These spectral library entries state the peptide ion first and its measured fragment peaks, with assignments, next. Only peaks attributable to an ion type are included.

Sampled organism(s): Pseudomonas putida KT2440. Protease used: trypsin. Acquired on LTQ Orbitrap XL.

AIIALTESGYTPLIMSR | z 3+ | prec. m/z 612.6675
716.409 = 100.0% y6
157.133 = 44.3% a2
185.128 = 42.3% b2
506.274 = 34.2% y4
358.709 = 33.5% y6²⁺
136.075 = 32.0% immonium Y
298.211 = 20.1% b3
393.191 = 18.5% y3
817.457 = 18.5% y7
619.357 = 16.8% y5
369.247 = 16.4% b4
183.148 = 14.8% internal PL-CO
1124.574 = 10.6% y10
211.144 = 9.0% internal PL
175.118 = 7.3% y1
1037.546 = 2.2% y9
Reliability: 0.99

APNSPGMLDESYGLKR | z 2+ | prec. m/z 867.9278
1365.679 = 100.0% y12
683.346 = 44.0% y12²⁺
370.173 = 38.0% b4
832.405 = 30.2% y15²⁺
859.414 = 25.0% precursor-NH3²⁺
726.863 = 20.0% y13²⁺
1080.566 = 16.3% y9
175.119 = 15.0% y1
967.480 = 14.6% y8
342.177 = 12.5% a4
858.922 = 12.3% precursor-H2O²⁺
1452.712 = 12.3% y13
1268.623 = 9.7% y11
852.451 = 9.1% y7
299.135 = 9.1% internal PNS
1566.776 = 8.6% y14
141.103 = 7.6% a2
169.097 = 7.0% b2
352.160 = 3.7% b4-H2O
Reliability: 0.99